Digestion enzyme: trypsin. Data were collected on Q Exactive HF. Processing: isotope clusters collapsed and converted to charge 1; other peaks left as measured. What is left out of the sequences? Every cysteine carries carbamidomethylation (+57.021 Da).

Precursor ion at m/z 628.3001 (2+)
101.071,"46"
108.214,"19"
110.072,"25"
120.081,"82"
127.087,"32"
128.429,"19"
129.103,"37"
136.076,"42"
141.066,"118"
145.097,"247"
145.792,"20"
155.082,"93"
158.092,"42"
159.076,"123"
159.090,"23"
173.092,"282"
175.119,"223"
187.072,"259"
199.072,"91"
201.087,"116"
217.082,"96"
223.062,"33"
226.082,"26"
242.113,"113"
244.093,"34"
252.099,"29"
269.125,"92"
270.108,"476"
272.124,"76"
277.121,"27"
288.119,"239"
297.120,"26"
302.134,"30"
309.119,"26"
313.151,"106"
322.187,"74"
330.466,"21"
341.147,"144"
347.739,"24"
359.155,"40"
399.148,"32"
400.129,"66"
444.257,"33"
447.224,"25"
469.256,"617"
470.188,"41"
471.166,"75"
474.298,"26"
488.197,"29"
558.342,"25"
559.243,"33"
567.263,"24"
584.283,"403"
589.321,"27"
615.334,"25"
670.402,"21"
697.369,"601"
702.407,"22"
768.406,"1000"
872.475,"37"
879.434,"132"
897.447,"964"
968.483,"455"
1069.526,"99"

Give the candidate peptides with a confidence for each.
ADTAEALDFFR
How sure: 0.99
Close rivals: none

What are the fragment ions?
immonium F = 120.081; int. TA-CO = 145.097; int. TA-H2O = 155.082; y1-NH3 = 158.092; a2 = 159.076; int. TA = 173.092; y1 = 175.119; b2 = 187.072; int. DT-H2O = 199.072; int. AE = 201.087; int. DT = 217.082; b3-H2O = 270.108; int. AEA = 272.124; b3 = 288.119; int. TAE = 302.134; y2 = 322.187; b4-H2O = 341.147; b4 = 359.155; int. ALDF = 447.224; y3 = 469.256; b5-H2O = 470.188; b5 = 488.197; y4 = 584.283; y5 = 697.369; y6 = 768.406; y7-H2O = 879.434; y7 = 897.447; y8 = 968.483; y9 = 1069.526

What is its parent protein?
alcohol dehydrogenase (BJF96_g4110, A0A2J8CIU0), residues 304 to 314.

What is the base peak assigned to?
At m/z 768.406: y6, corresponding to the last 6 residues (ALDFFR), charge 1+.